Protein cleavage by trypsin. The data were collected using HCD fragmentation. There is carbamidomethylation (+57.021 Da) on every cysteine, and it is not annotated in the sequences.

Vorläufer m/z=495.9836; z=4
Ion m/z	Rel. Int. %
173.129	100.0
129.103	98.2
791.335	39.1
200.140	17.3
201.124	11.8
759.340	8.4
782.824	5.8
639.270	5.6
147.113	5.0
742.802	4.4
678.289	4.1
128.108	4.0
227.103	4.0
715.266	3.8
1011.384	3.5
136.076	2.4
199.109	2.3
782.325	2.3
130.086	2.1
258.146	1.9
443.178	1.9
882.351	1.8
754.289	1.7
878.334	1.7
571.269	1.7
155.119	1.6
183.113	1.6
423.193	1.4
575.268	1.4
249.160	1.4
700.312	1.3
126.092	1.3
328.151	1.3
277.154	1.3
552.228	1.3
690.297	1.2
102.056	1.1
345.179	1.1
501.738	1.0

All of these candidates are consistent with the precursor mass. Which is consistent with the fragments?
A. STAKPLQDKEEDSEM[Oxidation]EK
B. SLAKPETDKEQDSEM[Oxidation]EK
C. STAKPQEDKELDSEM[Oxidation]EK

SLAKPETDKEQDSEM[Oxidation]EK, listed as B. Matches (b and y ions) = 5 for A, 12 for B and 5 for C.

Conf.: 99%
Assignments: 102.056: imm(E) | 129.103: y1-H2O | 130.086: y1-NH3 | 147.113: y1 | 173.129: a2 | 183.113: b2-H2O | 199.109: internal-PE-CO | 200.140: internal-AK | 201.124: b2 | 227.103: internal-PE | 249.160: b5(2+) | 258.146: y2-H2O | 328.151: internal-PET | 345.179: internal-TDK | 423.193: y3 | 443.178: internal-PETD | 552.228: y4 | 575.268: y5-CH4SO | 639.270: y5 | 678.289: y11(2+) | 690.297: y6-CH4SO | 700.312: internal-PETDKE | 742.802: y12(2+) | 754.289: y6 | 759.340: y13-CH4SO(2+) | 782.325: y13-H2O(2+) | 782.824: y13-NH3(2+) | 791.335: y13(2+) | 882.351: y7 | 1011.384: y8